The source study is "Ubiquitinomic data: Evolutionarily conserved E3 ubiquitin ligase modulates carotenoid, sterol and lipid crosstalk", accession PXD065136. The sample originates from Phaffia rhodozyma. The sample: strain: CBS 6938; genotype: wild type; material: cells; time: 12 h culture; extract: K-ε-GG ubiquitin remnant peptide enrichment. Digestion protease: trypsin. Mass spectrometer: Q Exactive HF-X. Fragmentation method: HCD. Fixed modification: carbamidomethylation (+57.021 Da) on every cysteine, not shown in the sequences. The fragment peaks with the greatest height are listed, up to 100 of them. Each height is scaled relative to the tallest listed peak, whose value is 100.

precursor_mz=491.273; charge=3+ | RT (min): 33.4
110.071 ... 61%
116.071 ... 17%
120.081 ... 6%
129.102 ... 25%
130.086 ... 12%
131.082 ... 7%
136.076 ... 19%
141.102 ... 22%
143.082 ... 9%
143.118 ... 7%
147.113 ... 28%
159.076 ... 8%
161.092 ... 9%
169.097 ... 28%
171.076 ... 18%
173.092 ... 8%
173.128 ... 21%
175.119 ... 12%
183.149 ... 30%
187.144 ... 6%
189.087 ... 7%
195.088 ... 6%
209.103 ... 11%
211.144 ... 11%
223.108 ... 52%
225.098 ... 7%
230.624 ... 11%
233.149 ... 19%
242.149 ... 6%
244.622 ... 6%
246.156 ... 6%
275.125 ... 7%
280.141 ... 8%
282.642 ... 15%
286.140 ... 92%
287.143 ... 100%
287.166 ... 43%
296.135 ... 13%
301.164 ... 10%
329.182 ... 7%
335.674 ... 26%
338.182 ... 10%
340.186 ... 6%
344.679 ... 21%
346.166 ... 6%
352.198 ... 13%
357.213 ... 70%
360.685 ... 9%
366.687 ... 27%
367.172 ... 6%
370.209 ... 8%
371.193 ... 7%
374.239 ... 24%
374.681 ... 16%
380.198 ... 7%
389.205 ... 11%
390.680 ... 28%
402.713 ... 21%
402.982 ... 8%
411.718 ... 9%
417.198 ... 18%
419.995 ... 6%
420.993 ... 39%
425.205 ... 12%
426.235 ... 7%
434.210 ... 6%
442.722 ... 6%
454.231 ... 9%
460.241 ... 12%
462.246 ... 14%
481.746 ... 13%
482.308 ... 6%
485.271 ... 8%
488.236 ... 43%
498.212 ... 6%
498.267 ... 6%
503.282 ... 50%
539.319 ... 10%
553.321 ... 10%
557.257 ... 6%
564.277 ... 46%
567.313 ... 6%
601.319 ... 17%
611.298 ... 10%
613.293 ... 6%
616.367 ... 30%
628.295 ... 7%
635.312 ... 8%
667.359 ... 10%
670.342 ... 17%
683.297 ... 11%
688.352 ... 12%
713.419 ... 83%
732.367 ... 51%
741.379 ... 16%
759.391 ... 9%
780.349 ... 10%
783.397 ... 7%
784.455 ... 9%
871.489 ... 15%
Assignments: y1 147.113; y4 374.239; y5 503.282; y6 616.367; y7 713.419; y7^2 357.213; y8 784.455; y9 871.489; b2 143.082; b3 280.141; b4 417.198; b4^2 209.103; b5 488.236; b5^2 244.622; b6 601.319; b6^2 301.164; b7 688.352; b7^2 344.679; b8 759.391; b8^2 380.198; b10^2 485.271; y1-H2O 129.102; y1-NH3 130.086; b7-H2O 670.342; b7-H2O^2 335.674; b8-H2O 741.379; b8-H2O^2 371.193; a4 389.205; a5 460.241; PIE internal 340.186; PIEGG internal 454.231; PIEGGI internal 567.313; immonium H 110.071
Possible identities:
1) AAHHAISAPIEGGIK	very strong, 99%
Elemental formula: C65H106N20O19
Monoisotopic mass: 1470.7943 Da
Intensity explained: 39%
Cleavages seen: 11 of 14
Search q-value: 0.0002
Species: Phaffia rhodozyma
Neutral mass: 1470.797 Da
Order not shown by the fragments: G12-I14